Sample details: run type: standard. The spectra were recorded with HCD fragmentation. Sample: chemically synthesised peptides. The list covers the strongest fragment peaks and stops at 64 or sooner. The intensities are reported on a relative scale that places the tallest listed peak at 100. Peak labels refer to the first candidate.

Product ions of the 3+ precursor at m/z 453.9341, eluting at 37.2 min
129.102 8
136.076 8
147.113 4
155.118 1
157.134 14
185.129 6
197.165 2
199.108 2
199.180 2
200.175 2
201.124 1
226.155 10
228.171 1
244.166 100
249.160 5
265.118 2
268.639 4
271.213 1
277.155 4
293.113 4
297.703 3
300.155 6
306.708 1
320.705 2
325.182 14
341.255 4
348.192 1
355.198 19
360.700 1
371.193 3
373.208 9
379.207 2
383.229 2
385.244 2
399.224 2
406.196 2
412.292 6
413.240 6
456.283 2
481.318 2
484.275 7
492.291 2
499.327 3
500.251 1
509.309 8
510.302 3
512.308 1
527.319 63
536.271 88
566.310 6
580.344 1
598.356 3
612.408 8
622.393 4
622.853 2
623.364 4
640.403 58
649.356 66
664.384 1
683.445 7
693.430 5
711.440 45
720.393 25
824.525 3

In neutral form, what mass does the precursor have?
Taking the proton mass 1.00728 off the m/z and then multiplying by 3 gives 1358.780 Da.

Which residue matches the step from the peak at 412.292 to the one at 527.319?
The match is aspartate (D): gap 115.027, residue mass 115.027.

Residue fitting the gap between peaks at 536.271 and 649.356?
The observed gap, 113.085, agrees with the residue mass of leucine or isoleucine (L/I), 113.084.

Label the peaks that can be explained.
y1-H2O at 129.102 | imm. Y at 136.076 | y1 at 147.113 | internal LA-CO at 157.134 | internal LA at 185.129 | a2 at 200.175 | y2-H2O at 226.155 | b2 at 228.171 | y2 at 244.166 | internal IY-CO at 249.160 | internal YE-CO at 265.118 | y4 2+ at 268.639 | internal IY at 277.155 | internal YE at 293.113 | internal LAD at 300.155 | b6 2+ at 320.705 | y5 2+ at 325.182 | b3 at 341.255 | internal AIY at 348.192 | y3-H2O at 355.198 | y6 2+ at 360.700 | internal ADLA at 371.193 | y3 at 373.208 | internal VLAD at 399.224 | internal IYE at 406.196 | b4 at 412.292 | internal LADL at 413.240 | a5 at 499.327 | b5-H2O at 509.309 | b5 at 527.319 | y4 at 536.271 | a6 at 612.408 | b6-H2O at 622.393 | b6 at 640.403 | y5 at 649.356 | a7 at 683.445 | b7-H2O at 693.430 | b7 at 711.440 | y6 at 720.393 | b8 at 824.525

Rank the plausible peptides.
1. KVLADLAIYEPK: high